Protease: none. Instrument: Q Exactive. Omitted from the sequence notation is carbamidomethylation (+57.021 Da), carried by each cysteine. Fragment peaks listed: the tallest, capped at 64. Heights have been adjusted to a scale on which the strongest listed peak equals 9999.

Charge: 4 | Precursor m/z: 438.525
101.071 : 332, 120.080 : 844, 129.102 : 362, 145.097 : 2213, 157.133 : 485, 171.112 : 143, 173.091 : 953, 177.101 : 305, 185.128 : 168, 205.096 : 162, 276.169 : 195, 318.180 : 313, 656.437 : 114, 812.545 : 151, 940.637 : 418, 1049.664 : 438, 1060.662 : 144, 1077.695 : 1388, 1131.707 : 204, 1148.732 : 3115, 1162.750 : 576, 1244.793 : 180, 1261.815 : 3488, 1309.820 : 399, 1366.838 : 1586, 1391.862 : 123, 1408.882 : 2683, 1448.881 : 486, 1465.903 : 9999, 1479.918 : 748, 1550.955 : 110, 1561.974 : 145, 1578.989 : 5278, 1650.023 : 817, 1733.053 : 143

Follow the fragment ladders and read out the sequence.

The neutral mass of the precursor (m/z 438.525, 4+) is 1750.071 Da.

y-ion series, C-terminus onward, starting at 19.018 (water plus a proton):
y? 656.437: +637.419 = an unassigned stretch
y? 812.545: +156.108 = R
y? 940.637: +128.092 = K
y? 1077.695: +137.058 = H
y? 1148.732: +71.037 = A
y? 1261.815: +113.083 = L/I
y? 1408.882: +147.067 = F
y? 1465.903: +57.021 = G
y? 1578.989: +113.086 = L/I
y? 1650.023: +71.034 = A
Spacing between the final y ion and MH+: 101.06 = T

Reading, N- to C-terminus: TALGFLAHKR<gap 637.419> (unresolved stretches are given as masses). Read L as L or I.

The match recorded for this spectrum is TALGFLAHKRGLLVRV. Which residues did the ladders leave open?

637.419 Da is GLLVRV, whose residues add up to 637.428.
Peptide mass: 1750.073 Da (calculated).

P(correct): 0.99
Peak assignments:
656.437  y6
812.545  y7
940.637  y8
1077.695  y9
1148.732  y10
1261.815  y11
1408.882  y12
1465.903  y13
1578.989  y14
1650.023  y15
173.091  b2
1060.662  y9-NH3
1131.707  y10-NH3
1244.793  y11-NH3
1391.862  y12-NH3
1448.881  y13-NH3
1561.974  y14-NH3
145.097  a2
157.133  internal AL-CO
171.112  internal LG
177.101  internal GF-CO
185.128  internal AL
205.096  internal GF
318.180  internal LGF
120.080  Imm-F